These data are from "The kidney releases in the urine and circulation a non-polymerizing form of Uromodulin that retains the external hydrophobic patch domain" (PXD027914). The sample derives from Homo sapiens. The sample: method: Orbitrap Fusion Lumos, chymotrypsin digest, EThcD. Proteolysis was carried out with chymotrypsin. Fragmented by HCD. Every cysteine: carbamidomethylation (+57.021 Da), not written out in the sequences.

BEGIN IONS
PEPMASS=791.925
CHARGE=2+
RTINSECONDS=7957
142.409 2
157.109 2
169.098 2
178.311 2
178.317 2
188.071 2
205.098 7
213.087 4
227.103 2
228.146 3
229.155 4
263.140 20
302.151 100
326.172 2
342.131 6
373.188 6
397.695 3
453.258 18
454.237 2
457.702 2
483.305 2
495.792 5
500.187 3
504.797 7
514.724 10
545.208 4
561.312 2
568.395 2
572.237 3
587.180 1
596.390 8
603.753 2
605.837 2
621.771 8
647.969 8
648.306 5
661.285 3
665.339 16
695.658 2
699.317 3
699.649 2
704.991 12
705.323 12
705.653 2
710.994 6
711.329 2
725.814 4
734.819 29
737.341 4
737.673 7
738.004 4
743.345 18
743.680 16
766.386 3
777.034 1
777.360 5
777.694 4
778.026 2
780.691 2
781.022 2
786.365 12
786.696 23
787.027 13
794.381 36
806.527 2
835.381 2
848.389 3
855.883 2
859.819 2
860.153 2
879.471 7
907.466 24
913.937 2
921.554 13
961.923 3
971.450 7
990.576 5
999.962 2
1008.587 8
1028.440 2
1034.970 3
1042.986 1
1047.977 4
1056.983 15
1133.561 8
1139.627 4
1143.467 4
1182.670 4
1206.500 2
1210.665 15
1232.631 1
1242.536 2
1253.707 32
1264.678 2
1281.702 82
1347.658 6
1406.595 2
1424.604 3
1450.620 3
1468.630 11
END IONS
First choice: RVINLPLDSMAAPW
Certainty: confident
PTMs: none; Calculated mass: 1581.8337 Da; Backbone bonds with an ion: 9 of 13; From protein: N-acetylmuramoyl-L-alanine amidase (PGLYRP2, Q96PD5); Residues: 136-149; Taxon: Homo sapiens; Precursor neutral mass: 1581.835 Da; Termini: one end was not made by the enzyme
Fragment assignments: 302.15: y2+, 1281.70: b12+, 1253.71: a12+, 1210.67: b11+, 921.55: b8+, 596.39: b5+, 1008.59: b9+, 504.80: b9++, 205.10: y1+, 373.19: y3+, 990.58: b9-H2O+, 495.79: b9-H2O++, 1139.63: b10+, 1182.67: a11+, 561.31: b10-H2O++, 568.40: a5+, 806.53: b7+, 326.17: internal PLD, 1264.68: b12-NH3+, 483.31: b4+, 605.84: b11++